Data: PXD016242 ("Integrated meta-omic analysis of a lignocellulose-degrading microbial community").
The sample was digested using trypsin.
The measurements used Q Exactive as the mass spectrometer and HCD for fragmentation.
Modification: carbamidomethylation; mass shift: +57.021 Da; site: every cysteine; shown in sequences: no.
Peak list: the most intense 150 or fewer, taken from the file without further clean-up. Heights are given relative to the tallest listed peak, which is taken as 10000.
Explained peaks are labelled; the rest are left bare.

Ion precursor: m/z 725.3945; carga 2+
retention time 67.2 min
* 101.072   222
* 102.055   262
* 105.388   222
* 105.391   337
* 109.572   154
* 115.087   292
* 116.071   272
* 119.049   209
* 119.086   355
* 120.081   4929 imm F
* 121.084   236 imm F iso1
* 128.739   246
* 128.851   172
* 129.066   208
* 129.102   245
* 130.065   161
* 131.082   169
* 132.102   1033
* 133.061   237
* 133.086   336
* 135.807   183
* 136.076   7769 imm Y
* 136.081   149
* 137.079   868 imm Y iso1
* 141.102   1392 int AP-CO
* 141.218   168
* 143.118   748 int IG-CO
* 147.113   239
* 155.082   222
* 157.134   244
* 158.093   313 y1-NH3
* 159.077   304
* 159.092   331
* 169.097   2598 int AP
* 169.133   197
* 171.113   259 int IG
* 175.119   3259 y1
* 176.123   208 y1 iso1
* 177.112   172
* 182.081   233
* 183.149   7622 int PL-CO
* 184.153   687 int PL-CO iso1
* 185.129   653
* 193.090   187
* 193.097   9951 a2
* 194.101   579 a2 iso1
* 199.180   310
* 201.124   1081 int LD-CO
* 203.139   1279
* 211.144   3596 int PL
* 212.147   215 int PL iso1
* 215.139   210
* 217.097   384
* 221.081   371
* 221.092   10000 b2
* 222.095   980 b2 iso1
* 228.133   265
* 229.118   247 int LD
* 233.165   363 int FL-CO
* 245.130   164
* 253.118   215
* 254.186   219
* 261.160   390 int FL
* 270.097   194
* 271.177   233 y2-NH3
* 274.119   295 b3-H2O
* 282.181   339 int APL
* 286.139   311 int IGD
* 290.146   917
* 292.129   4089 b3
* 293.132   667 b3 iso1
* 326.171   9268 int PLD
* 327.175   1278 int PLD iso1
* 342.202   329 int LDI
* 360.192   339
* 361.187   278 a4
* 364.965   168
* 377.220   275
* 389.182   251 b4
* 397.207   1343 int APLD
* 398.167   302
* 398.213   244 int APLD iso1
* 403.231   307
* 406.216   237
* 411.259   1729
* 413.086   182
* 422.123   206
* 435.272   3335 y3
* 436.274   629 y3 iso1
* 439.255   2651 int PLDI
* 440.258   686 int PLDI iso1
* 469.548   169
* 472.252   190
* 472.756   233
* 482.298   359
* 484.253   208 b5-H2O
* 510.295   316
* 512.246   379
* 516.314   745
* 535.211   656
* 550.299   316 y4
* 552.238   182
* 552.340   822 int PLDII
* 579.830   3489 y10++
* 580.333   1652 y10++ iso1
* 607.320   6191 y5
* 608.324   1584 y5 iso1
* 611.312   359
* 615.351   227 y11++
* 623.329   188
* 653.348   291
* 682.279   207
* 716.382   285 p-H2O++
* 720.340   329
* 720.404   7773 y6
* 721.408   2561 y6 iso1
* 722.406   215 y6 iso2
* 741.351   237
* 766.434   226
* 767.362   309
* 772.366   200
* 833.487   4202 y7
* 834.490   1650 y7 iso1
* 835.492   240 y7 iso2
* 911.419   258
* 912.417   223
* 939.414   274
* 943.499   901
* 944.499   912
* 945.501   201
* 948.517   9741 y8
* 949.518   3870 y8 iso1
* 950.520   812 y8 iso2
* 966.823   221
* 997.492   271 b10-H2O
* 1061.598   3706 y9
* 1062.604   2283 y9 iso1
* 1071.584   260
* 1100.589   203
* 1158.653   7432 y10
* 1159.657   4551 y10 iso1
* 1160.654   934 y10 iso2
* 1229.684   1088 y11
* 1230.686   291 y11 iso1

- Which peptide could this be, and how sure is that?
  1. GYAPLDIIGDFLR (0.99)

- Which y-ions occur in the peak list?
  y1, y3, y4, y5, y6, y7, y8, y9, y10 and y11.

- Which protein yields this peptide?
  Uroporphyrinogen decarboxylase (URO-D) domain-containing protein (TEPIRE1_0336, U4QIK4, Tepidanaerobacter acetatoxydans), residues 211 to 223.

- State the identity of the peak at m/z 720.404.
  The peak at m/z 720.404 is assigned to y6, which represents the last 6 residues (IGDFLR), charge 1+.